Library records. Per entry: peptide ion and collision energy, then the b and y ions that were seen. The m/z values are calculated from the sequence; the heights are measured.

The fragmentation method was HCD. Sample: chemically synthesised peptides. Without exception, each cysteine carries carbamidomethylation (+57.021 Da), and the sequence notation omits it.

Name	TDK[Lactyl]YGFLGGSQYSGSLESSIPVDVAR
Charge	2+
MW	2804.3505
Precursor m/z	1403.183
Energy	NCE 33
  mz 175.119 intensity 194 "y1"
  mz 246.156 intensity 40 "y2"
  mz 345.224 intensity 260 "y3"
  mz 417.198 intensity 212 "b3"
  mz 460.251 intensity 64 "y4"
  mz 656.373 intensity 999 "y6"
  mz 769.457 intensity 77 "y7"
  mz 784.351 intensity 66 "b6"
  mz 856.489 intensity 93 "y8"
  mz 897.435 intensity 36 "b7"
  mz 943.521 intensity 194 "y9"
  mz 1072.563 intensity 98 "y10"
  mz 1185.647 intensity 66 "y11"
  mz 1272.679 intensity 38 "y12"
  mz 1329.701 intensity 149 "y13"
  mz 1416.733 intensity 195 "y14"
  mz 1579.796 intensity 137 "y15"
  mz 1908.930 intensity 112 "y19"

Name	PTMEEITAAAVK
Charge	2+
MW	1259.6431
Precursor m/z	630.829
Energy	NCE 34
  mz 147.113 intensity 766 "y1"
  mz 199.108 intensity 826 "b2"
  mz 246.181 intensity 260 "y2"
  mz 317.218 intensity 324 "y3"
  mz 330.148 intensity 134 "b3"
  mz 388.255 intensity 322 "y4"
  mz 459.191 intensity 299 "b4"
  mz 459.293 intensity 309 "y5"
  mz 560.340 intensity 462 "y6"
  mz 588.233 intensity 295 "b5"
  mz 673.424 intensity 403 "y7"
  mz 701.317 intensity 156 "b6"
  mz 802.467 intensity 573 "y8"
  mz 873.402 intensity 57 "b8"
  mz 931.509 intensity 724 "y9"
  mz 944.439 intensity 88 "b9"
  mz 1062.550 intensity 999 "y10"
  mz 1163.598 intensity 864 "y11"

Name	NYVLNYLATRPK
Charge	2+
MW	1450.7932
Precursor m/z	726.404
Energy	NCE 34
  mz 147.113 intensity 146 "y1"
  mz 244.166 intensity 180 "y2"
  mz 278.114 intensity 858 "b2"
  mz 377.182 intensity 815 "b3"
  mz 400.267 intensity 78 "y3"
  mz 424.753 intensity 16 "y7++"
  mz 490.266 intensity 65 "b4"
  mz 501.314 intensity 133 "y4"
  mz 538.317 intensity 30 "y9++"
  mz 572.352 intensity 370 "y5"
  mz 587.851 intensity 32 "y10++"
  mz 604.309 intensity 22 "b5"
  mz 685.436 intensity 428 "y6"
  mz 767.372 intensity 48 "b6"
  mz 848.499 intensity 424 "y7"
  mz 962.542 intensity 808 "y8"
  mz 1075.626 intensity 999 "y9"
  mz 1174.694 intensity 441 "y10"
  mz 1208.642 intensity 32 "b10"

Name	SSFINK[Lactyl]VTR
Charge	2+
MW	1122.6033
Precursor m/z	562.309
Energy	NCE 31
  mz 175.071 intensity 142 "b2"
  mz 175.119 intensity 140 "y1"
  mz 276.167 intensity 193 "y2"
  mz 288.179 intensity 8 "y4++"
  mz 322.140 intensity 190 "b3"
  mz 345.201 intensity 24 "y5++"
  mz 375.195 intensity 11 "b6++"
  mz 375.235 intensity 195 "y3"
  mz 401.743 intensity 47 "y6++"
  mz 435.224 intensity 22 "b4"
  mz 475.277 intensity 76 "y7++"
  mz 518.793 intensity 3 "y8++"
  mz 549.267 intensity 15 "b5"
  mz 575.351 intensity 194 "y4"
  mz 689.394 intensity 999 "y5"
  mz 749.383 intensity 14 "b6"
  mz 802.478 intensity 540 "y6"
  mz 848.451 intensity 4 "b7"
  mz 949.547 intensity 252 "y7"
  mz 1036.579 intensity 16 "y8"

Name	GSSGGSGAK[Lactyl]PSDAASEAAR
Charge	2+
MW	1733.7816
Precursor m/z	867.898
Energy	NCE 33
  mz 145.061 intensity 10 "b2"
  mz 175.119 intensity 29 "y1"
  mz 246.156 intensity 11 "y2"
  mz 289.114 intensity 9 "b4"
  mz 317.193 intensity 30 "y3"
  mz 346.136 intensity 8 "b5"
  mz 433.168 intensity 8 "b6"
  mz 446.236 intensity 12 "y4"
  mz 487.731 intensity 10 "y10++"
  mz 490.189 intensity 7 "b7"
  mz 533.268 intensity 29 "y5"
  mz 561.226 intensity 19 "b8"
  mz 587.789 intensity 29 "y11++"
  mz 604.305 intensity 30 "y6"
  mz 675.342 intensity 116 "y7"
  mz 761.342 intensity 24 "b9"
  mz 790.369 intensity 27 "y8"
  mz 858.395 intensity 3 "b10"
  mz 877.401 intensity 44 "y9"
  mz 945.427 intensity 3 "b11"
  mz 974.454 intensity 999 "y10"
  mz 1174.570 intensity 168 "y11"
  mz 1245.607 intensity 55 "y12"
  mz 1302.628 intensity 99 "y13"
  mz 1389.661 intensity 22 "y14"
  mz 1446.682 intensity 12 "y15"
  mz 1503.703 intensity 6 "y16"

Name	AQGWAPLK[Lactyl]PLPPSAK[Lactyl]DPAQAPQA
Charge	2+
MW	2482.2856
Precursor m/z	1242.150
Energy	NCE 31
  mz 200.103 intensity 88 "b2"
  mz 218.114 intensity 55 "y2"
  mz 257.124 intensity 48 "b3"
  mz 315.166 intensity 999 "y3"
  mz 386.203 intensity 193 "y4"
  mz 514.241 intensity 151 "b5"
  mz 611.294 intensity 9 "b6"
  mz 682.352 intensity 203 "y7"
  mz 724.378 intensity 100 "b7"
  mz 797.379 intensity 65 "y8"
  mz 924.494 intensity 189 "b8"
  mz 997.495 intensity 26 "y9"
  mz 1021.547 intensity 24 "b9"
  mz 1134.631 intensity 48 "b10"
  mz 1142.602 intensity 10 "y21++"
  mz 1206.632 intensity 18 "y22++"
  mz 1349.670 intensity 266 "y13"
  mz 1559.806 intensity 54 "y15"
  mz 1759.922 intensity 5 "y16"

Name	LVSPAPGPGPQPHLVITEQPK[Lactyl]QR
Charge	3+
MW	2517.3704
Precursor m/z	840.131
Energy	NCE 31
  mz 175.119 intensity 999 "y1"
  mz 213.160 intensity 215 "b2"
  mz 300.192 intensity 112 "b3"
  mz 300.677 intensity 14 "y4++"
  mz 303.178 intensity 163 "y2"
  mz 364.706 intensity 38 "y5++"
  mz 397.245 intensity 59 "b4"
  mz 503.294 intensity 203 "y3"
  mz 565.334 intensity 19 "b6"
  mz 600.346 intensity 165 "y4"
  mz 728.405 intensity 302 "y5"
  mz 823.455 intensity 28 "y13++"
  mz 831.472 intensity 13 "b17++"
  mz 857.448 intensity 103 "y6"
  mz 871.981 intensity 102 "y14++"
  mz 949.018 intensity 131 "y16++"
  mz 958.495 intensity 133 "y7"
  mz 977.529 intensity 87 "y17++"
  mz 1001.541 intensity 14 "b11"
  mz 1008.549 intensity 42 "b20++"
  mz 1026.055 intensity 618 "y18++"
  mz 1071.579 intensity 171 "y8"
  mz 1110.100 intensity 72 "y20++"
  mz 1153.616 intensity 43 "y21++"
  mz 1170.648 intensity 45 "y9"
  mz 1172.637 intensity 24 "b22++"
  mz 1283.732 intensity 23 "y10"
  mz 1517.844 intensity 29 "y12"